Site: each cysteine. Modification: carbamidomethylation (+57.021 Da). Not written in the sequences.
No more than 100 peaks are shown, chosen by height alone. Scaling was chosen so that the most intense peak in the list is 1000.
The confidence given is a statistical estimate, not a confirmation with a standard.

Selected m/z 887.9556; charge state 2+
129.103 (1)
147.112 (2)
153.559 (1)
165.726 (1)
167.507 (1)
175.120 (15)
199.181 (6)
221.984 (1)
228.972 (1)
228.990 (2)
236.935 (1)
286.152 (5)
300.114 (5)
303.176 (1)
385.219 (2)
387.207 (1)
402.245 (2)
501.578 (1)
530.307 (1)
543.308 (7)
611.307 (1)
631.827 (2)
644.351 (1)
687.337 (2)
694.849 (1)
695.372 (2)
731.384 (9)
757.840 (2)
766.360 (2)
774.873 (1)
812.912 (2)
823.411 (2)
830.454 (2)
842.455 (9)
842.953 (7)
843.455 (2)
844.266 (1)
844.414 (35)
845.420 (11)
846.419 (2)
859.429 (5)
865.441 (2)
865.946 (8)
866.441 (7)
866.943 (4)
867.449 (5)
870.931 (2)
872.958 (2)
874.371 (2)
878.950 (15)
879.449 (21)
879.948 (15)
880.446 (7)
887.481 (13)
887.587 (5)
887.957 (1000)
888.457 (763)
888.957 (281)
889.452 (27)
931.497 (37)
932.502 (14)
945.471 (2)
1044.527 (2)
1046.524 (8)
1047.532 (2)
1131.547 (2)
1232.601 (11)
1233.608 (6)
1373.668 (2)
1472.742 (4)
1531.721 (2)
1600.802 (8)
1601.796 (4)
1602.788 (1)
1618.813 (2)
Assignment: IICRWDTVSNQVQR
Assignment confidence: 0.99
Close rivals: none
Modified residues: only the fixed ones; Theoretical neutral mass: 1773.8944 Da; Explained intensity: 96%; Bond coverage: 12 of 13; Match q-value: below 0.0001; Species: Mus musculus; Measured neutral mass: 1773.897 Da; Residues whose order the peaks leave open: none
Fragment assignments:
175.12: y1
303.18: y2
402.25: y3
530.31: y4
644.35: y5
731.38: y6
830.45: y7
931.50: y8
1046.52: y9
1232.60: y10
694.85: y11²⁺
774.87: y12²⁺
387.21: b3
543.31: b4
844.41: b6
945.47: b7
1044.53: b8
1131.55: b9
1373.67: b11
687.34: b11²⁺
1472.74: b12
1600.80: b13
286.15: y2-NH3
385.22: y3-NH3
1531.72: y12-NH3
766.36: y12-NH3²⁺
199.18: a2
878.95: p-H2O²⁺
879.45: p-NH3²⁺
887.96: p²⁺
845.42: b6 iso1
846.42: b6 iso2
879.95: p-NH3²⁺ iso1
880.45: p-NH3²⁺ iso2
888.46: p²⁺ iso1
888.96: p²⁺ iso2
889.45: p²⁺ iso3
932.50: y8 iso1
1047.53: y9 iso1
1233.61: y10 iso1
1601.80: b13 iso1
1602.79: b13 iso2

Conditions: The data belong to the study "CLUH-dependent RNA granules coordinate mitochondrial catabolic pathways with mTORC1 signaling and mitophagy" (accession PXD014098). Species: Mus musculus. Recorded for this sample: material: primary hepatocytes; genotype: liver-specific Cluh knockout. The digestion used trypsin. Tandem mass spectra were obtained on Q Exactive by means of HCD fragmentation.